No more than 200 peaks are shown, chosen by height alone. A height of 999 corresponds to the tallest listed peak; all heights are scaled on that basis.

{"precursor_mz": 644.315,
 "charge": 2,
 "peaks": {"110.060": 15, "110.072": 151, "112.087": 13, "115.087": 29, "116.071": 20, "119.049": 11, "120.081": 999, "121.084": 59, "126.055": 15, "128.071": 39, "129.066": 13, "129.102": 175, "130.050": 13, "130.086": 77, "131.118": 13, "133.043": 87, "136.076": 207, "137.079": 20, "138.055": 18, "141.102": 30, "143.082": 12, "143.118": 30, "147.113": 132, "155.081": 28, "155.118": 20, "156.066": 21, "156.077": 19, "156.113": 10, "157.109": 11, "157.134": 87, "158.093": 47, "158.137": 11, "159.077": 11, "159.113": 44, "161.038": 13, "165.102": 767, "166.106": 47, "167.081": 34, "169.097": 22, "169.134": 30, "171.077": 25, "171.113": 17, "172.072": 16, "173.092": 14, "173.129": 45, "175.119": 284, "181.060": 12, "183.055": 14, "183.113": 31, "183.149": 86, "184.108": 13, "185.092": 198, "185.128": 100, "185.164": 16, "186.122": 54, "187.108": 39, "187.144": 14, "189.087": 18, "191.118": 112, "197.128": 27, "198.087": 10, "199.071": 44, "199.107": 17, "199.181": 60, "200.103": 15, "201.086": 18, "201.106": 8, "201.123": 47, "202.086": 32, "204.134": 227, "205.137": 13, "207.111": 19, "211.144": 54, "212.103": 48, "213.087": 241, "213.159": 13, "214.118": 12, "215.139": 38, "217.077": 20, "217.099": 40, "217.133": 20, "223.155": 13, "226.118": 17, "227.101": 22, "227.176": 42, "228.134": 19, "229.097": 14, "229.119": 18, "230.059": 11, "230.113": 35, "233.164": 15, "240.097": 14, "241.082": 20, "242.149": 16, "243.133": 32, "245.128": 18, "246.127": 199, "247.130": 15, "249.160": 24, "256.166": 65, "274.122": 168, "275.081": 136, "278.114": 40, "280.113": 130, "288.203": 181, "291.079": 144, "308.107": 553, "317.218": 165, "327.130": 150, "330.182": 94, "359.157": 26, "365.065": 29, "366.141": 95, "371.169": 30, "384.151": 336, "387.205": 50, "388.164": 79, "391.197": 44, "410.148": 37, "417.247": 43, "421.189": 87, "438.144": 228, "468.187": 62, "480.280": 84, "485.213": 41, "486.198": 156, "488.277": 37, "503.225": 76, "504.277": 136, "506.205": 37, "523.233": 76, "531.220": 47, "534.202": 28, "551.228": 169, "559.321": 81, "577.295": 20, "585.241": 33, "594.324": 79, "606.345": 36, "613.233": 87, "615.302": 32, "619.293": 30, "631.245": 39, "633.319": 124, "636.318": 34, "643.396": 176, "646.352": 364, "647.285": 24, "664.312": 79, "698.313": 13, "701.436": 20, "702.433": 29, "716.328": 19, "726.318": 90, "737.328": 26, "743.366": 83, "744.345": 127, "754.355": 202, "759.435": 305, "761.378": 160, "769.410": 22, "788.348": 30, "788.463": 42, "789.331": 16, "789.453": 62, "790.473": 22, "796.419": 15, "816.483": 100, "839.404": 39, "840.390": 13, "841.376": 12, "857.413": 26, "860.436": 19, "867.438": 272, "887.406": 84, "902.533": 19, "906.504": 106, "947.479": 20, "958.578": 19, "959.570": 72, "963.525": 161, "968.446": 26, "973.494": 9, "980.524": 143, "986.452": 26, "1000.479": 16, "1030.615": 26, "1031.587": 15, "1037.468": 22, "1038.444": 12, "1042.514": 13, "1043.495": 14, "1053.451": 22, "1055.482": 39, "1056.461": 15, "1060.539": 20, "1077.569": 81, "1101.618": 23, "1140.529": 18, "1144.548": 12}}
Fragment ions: 120.08 immonium F, 308.11 b2, 867.44 y7, 438.14 int. C[+57.0215]NY, 204.13 y2, 136.08 immonium Y, 754.36 y6, 129.10 y1-H2O, 551.23 int. IC[+57.0215]NY, 317.22 y3, 980.52 y8, 147.11 y1, 280.11 a2, 133.04 immonium C(cam), 421.19 b3, 480.28 y4, 594.32 y5, 388.16 int. IC[+57.0215]N, 130.09 y1-NH3, 121.08 immonium F isotope, 186.12 y2-H2O, 387.21 int. C[+57.0215]II, 391.20 int. NYL, 187.11 y2-NH3, 737.33 y6-NH3, 577.30 y5-NH3, 137.08 immonium Y isotope, 205.14 y2 isotope
ID: FC[+57.0215]IIC[+57.0215]NYLGK (high)
Modifications: carbamidomethylation on C2 and carbamidomethylation on C5
Matched intensity: 32%
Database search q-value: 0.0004
Neutral mass: 1286.615 Da

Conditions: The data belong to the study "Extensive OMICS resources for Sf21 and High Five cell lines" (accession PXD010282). The study covers Spodoptera frugiperda and Trichoplusia ni. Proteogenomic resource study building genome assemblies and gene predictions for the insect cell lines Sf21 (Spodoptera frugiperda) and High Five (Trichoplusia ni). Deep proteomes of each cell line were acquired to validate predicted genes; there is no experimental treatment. Experimental condition: strain: Sf21; material: cells; extract: tryptic peptides, high pH reversed-phase prefractionated; method: MaxQuant Andromeda peak list, HCD FTMS. Digestion of the proteins employed trypsin. Note that fragments of known charge are reported as if singly charged.